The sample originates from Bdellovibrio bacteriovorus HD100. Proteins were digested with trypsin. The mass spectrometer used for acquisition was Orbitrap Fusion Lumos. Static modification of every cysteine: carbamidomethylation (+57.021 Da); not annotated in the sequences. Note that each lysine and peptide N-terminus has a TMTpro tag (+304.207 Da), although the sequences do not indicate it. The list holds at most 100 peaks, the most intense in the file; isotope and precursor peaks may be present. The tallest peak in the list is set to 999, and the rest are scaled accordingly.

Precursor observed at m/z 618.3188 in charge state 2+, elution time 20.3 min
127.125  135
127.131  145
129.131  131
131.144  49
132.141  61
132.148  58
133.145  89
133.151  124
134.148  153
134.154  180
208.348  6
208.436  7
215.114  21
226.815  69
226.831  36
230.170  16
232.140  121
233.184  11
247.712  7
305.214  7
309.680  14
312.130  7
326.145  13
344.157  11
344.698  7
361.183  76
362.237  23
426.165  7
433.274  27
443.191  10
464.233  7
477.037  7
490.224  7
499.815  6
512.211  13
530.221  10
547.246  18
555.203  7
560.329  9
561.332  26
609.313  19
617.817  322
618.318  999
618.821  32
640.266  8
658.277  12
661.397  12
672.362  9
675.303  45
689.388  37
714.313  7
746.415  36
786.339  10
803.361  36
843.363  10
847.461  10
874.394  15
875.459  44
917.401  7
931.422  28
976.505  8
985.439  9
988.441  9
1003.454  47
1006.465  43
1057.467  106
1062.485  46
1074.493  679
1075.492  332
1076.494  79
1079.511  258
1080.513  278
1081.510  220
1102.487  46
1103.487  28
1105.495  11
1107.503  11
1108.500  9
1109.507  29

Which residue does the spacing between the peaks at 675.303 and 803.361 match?
Peak-to-peak difference 128.058; matches glutamine (Q), residue mass 128.059.

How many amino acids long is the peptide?
Number of residues: 10.

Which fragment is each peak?
127.125 -> tag reporter, 127.131 -> tag reporter, 129.131 -> tag reporter, 131.144 -> tag reporter, 132.141 -> tag reporter, 132.148 -> tag reporter, 133.145 -> tag reporter, 133.151 -> tag reporter, 134.148 -> tag reporter, 134.154 -> tag reporter, 215.114 -> y2-NH3, 232.140 -> y2, 305.214 -> intact tag, 344.157 -> y3-NH3, 361.183 -> y3, 362.237 -> b1, 433.274 -> b2, 490.224 -> y4, 530.221 -> y5-NH3, 547.246 -> y5, 561.332 -> b3, 609.313 -> precursor-H2O(2+), 618.318 -> precursor(2+), 618.821 -> precursor(2+)+i, 658.277 -> y7-NH3, 661.397 -> a5, 672.362 -> b5-NH3, 675.303 -> y7, 689.388 -> b5, 746.415 -> b6, 786.339 -> y8-NH3, 803.361 -> y8, 847.461 -> a7, 874.394 -> y9, 875.459 -> b7

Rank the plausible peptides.
GAQGAGEEGR (99%)

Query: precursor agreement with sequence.
The m/z calculates to 618.3186, so the error is +0.3 ppm.

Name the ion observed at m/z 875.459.
You are looking at b7 at m/z 875.459, which corresponds to the first 7 residues (GAQGAGE), charge 1+.

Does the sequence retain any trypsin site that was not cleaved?
The peptide contains none.